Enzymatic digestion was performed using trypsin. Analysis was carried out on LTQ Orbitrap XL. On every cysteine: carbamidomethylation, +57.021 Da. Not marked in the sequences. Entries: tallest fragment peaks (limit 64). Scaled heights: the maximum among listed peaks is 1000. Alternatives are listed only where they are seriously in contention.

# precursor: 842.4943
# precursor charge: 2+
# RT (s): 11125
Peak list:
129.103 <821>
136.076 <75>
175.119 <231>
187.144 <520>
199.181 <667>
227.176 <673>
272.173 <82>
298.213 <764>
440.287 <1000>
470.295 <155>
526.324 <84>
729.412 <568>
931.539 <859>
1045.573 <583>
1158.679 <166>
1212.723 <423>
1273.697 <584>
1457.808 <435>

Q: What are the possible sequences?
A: IIAIDINPAKFEIAR
Match probability: 99%

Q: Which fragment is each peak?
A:
y8	931.539
b3	298.213
b2	227.176
a2	199.181
y11	1273.697
y9	1045.573
y13++	729.412
y13	1457.808
y1	175.119
b5	526.324